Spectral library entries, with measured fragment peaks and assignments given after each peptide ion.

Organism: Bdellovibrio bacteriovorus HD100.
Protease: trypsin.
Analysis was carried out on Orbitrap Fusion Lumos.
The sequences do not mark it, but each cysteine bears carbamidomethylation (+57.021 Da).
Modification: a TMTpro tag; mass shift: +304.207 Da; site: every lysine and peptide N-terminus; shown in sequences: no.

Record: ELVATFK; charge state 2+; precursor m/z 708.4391
226.819 (10)
230.170 (6)
233.181 (1)
262.150 (1)
305.214 (5) [tag ion]
364.251 (1)
388.289 (1)
392.247 (7)
406.261 (2) [a1+]
434.257 (7) [b1+]
451.320 (6) [y1+]
463.321 (1)
464.324 (2)
491.315 (2)
492.319 (4)
504.310 (1)
508.341 (1)
509.345 (2)
535.360 (2)
547.341 (7) [b2+]
586.774 (2)
587.278 (3)
589.335 (1)
598.388 (3) [y2+]
606.341 (20)
607.345 (100)
646.410 (7) [b3+]
662.384 (1)
664.365 (8)
664.409 (4)
679.391 (1)
680.397 (23)
690.382 (5)
699.437 (5) [y3+]
717.447 (5) [b4+]
721.344 (1)
723.356 (3)
770.471 (6) [y4+]
818.493 (3) [b5+]
869.539 (2) [y5+]
947.548 (1) [b6-H2O+]
950.541 (1)
965.563 (1) [b6+]
982.627 (3) [y6+]
1111.668 (1)
1186.715 (2)
1254.746 (4)
1255.588 (2)
1256.741 (3)
1257.587 (3)
1257.762 (4)
1259.757 (4)
1260.757 (6)
Confidence: very high

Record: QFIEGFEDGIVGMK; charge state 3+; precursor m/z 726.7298
120.081 (29) [Imm-F]
205.097 (6) [GF internal]
226.811 (3)
226.827 (8)
227.066 (4)
230.170 (7)
258.144 (3)
277.118 (6) [FE internal]
284.087 (8) [EDG-H2O internal]
287.170 (2)
288.134 (3)
302.097 (8) [EDG internal]
305.213 (6) [tag ion]
316.129 (2) [EGF-H2O internal]
333.218 (5)
334.139 (5) [EGF internal]
347.216 (12)
351.165 (3)
388.287 (4)
392.145 (4) [FED internal]
411.736 (8)
433.272 (20) [b1+]
440.248 (14)
449.166 (6) [GFED internal]
451.319 (53) [y1+]
490.295 (3)
506.186 (3)
513.782 (4)
522.358 (4)
552.347 (4) [a2+]
578.208 (3)
580.340 (40) [b2+]
582.360 (25) [y2+]
591.339 (5)
609.389 (6)
635.228 (2)
638.380 (3)
639.381 (100) [y3+]
665.429 (7) [a3+]
690.409 (4)
693.425 (47) [b3+]
708.455 (2)
720.435 (1) [y4-H2O+]
737.446 (1)
738.449 (56) [y4+]
761.445 (2)
794.473 (3) [a4+]
822.467 (40) [b4+]
837.886 (7)
857.969 (4)
861.479 (3) [b5-H2O+]
879.487 (53) [b5+]
890.487 (4)
908.546 (3) [y6+]
928.955 (1)
942.954 (2)
998.562 (6) [a6+]
1008.545 (4) [b6-H2O+]
1023.583 (2) [y7+]
1026.557 (21) [b6+]
1127.603 (1) [a7+]
1137.592 (1) [b7-H2O+]
1155.599 (7) [b7+]
1172.621 (1)
1191.595 (1)
1192.600 (2)
1270.625 (8) [b8+]
1309.638 (2) [b9-H2O+]
1327.647 (32) [b9+]
1440.730 (2) [b10+]
Confidence: very high

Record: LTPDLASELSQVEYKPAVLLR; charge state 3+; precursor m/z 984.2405
213.086 (6) [PD internal]
217.082 (5) [SE internal]
226.822 (24)
230.170 (21)
232.176 (4)
233.179 (6)
268.166 (5) [PAV internal]
288.202 (8) [y2+]
305.214 (25) [tag ion]
314.133 (3) [TPD internal]
326.170 (7) [PDL internal]
366.217 (5)
381.249 (3) [PAVL internal]
388.289 (9)
390.303 (21) [a1+]
392.246 (3)
397.210 (6) [PDLA internal]
399.186 (3)
401.286 (17) [y3+]
418.299 (78) [b1+]
422.758 (26)
458.277 (36)
475.319 (9)
491.351 (10) [a2+]
492.788 (23)
500.355 (8) [y4+]
501.335 (7) [b2-H2O+]
501.793 (7)
519.346 (91) [b2+]
550.876 (9) [y7++]
557.307 (18)
566.315 (4)
571.393 (5) [y5+]
622.856 (6)
632.408 (24) [y8++]
651.416 (7) [y6-NH3+]
657.368 (6)
666.875 (7)
668.445 (100) [y6+]
696.929 (15) [y9++]
725.418 (4) [EYK internal]
730.421 (4)
731.425 (86) [b4+]
731.507 (5)
745.413 (4)
746.465 (12) [y10++]
756.427 (3)
801.984 (4) [y11-NH3++]
810.493 (8) [y11++]
824.482 (4) [VEYK internal]
844.510 (26) [b5+]
854.010 (20) [y12++]
911.054 (18)
915.546 (37) [b6+]
969.903 (12)
978.570 (37) [prec-NH3+++]
1002.578 (10) [b7+]
1018.587 (6) [y15++]
1019.088 (13) [y15++ isotope]
1054.110 (7) [y16++]
1054.608 (11) [y16++ isotope]
1100.746 (23) [y7+]
1110.645 (15) [y17++]
1111.153 (24) [y17++ isotope]
1113.614 (6) [b8-H2O+]
1131.621 (33) [b8+]
1142.141 (21) [b15++]
1142.642 (33) [b15++ isotope]
1216.688 (29) [y19++]
1217.190 (60) [y19++ isotope]
1244.705 (14) [b9+]
1263.812 (31) [y8+]
1267.212 (15) [y20++]
1267.714 (26) [y20++ isotope]
1392.853 (51) [y9+]
1395.793 (83)
1410.287 (4)
1413.301 (4)
1459.794 (7) [b11+]
1491.920 (30) [y10+]
1550.880 (4)
1558.866 (6) [b12+]
1602.965 (6) [y11-NH3+]
1619.979 (11) [y11+]
1689.979 (4) [y12-NH3+]
1707.015 (33) [y12+]
1820.099 (9) [y13+]
1850.963 (4) [b14+]
1949.112 (4)
1950.135 (6)
2036.155 (12) [y15+]
2061.163 (3)
2107.198 (6) [y16+]
2221.285 (4)
2273.217 (5)
2277.248 (3)
2433.366 (6) [b17-H2O+]
2629.421 (5)
2641.443 (3)
2981.727 (11)
Confidence: very high

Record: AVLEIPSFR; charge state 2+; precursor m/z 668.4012
225.042 (3)
226.810 (8)
226.826 (51)
230.169 (10)
232.176 (3)
233.949 (2)
234.574 (3)
305.160 (14) [y2-NH3+]
305.214 (16) [tag ion]
322.187 (5) [y2+]
332.159 (4) [PSF internal]
342.201 (4) [VLE internal]
348.256 (11) [a1+]
359.028 (13)
360.028 (13)
376.251 (34) [b1+]
392.191 (5) [y3-NH3+]
420.727 (4)
425.809 (3)
446.240 (6)
451.320 (9)
464.249 (4)
475.319 (27) [b2+]
477.043 (3)
489.244 (39) [y4-NH3+]
506.270 (35) [y4+]
523.864 (6)
546.355 (3)
548.373 (4)
555.947 (3)
559.320 (6)
561.360 (11)
561.864 (11)
588.404 (23) [b3+]
602.326 (4) [y5-NH3+]
603.377 (5)
619.354 (75) [y5+]
650.346 (26)
659.393 (9) [prec-H2O++]
671.391 (6)
689.448 (7) [a4+]
717.445 (79) [b4+]
745.357 (4)
748.399 (11) [y6+]
802.535 (3) [a5+]
830.527 (40) [b5+]
839.422 (3)
861.478 (20) [y7+]
881.478 (4)
960.551 (22) [y8+]
1031.585 (13)
1088.613 (5)
1106.621 (15)
1162.654 (9)
1174.656 (100)
1176.657 (94)
1177.666 (95)
1180.674 (91)
1202.648 (8)
1203.649 (8)
1205.662 (6)
1207.684 (4)
1208.671 (3)
1209.682 (4)
1211.834 (3)
Confidence: very high

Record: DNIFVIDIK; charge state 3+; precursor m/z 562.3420
120.080 (46) [Imm-F]
201.123 (6) [ID-CO internal]
219.149 (2) [FV-CO internal]
226.809 (2)
226.825 (15)
229.118 (5) [ID internal]
230.170 (4)
232.176 (1)
247.143 (2) [FV internal]
259.075 (1)
267.647 (1)
301.677 (1)
305.214 (6) [tag ion]
310.190 (3)
324.188 (3)
328.186 (3) [VID internal]
388.288 (3)
397.722 (5)
418.298 (3)
420.241 (9) [b1+]
434.229 (2)
450.317 (5)
451.319 (75) [y1+]
461.304 (2)
505.741 (1)
506.288 (2) [a2+]
531.383 (2)
533.281 (3)
534.283 (50) [b2+]
564.403 (43) [y2+]
619.372 (25) [a3+]
646.361 (4)
646.411 (4)
647.367 (100) [b3+]
661.422 (2) [y3-H2O+]
678.429 (2)
679.429 (43) [y3+]
715.430 (5)
733.439 (8)
750.441 (2)
766.441 (11) [a4+]
777.409 (2) [b4-NH3+]
792.513 (17) [y4+]
793.435 (4)
794.435 (69) [b4+]
828.507 (1)
846.521 (1)
865.506 (3) [a5+]
891.582 (4) [y5+]
893.503 (24) [b5+]
975.564 (3)
1121.618 (4) [b7+]
1701.065 (1)
Confidence: very high

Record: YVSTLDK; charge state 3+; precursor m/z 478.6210
201.123 (2) [LD-CO internal]
215.139 (1) [TL internal]
220.645 (2)
226.813 (3)
226.829 (5)
229.118 (2) [LD internal]
230.170 (5)
233.180 (1)
238.155 (6)
283.677 (2) [y2++]
305.214 (14) [tag ion]
318.688 (5)
346.208 (3)
353.227 (1)
355.214 (2)
360.206 (1)
381.176 (2)
388.287 (4)
402.750 (7)
440.282 (14) [a1+]
450.317 (2)
451.320 (51) [y1+]
467.274 (3)
468.277 (84) [b1+]
532.340 (2)
539.351 (5) [a2+]
548.336 (3) [y2-H2O+]
565.343 (4)
566.346 (100) [y2+]
576.331 (2)
626.383 (3) [a3+]
635.362 (1)
636.367 (45) [b3-H2O+]
654.377 (24) [b3+]
679.430 (15) [y3+]
693.383 (3)
709.419 (1)
711.394 (5)
719.404 (5)
727.431 (7) [a4+]
737.414 (33) [b4-H2O+]
755.425 (19) [b4+]
780.476 (2) [y4+]
831.488 (3)
Confidence: very high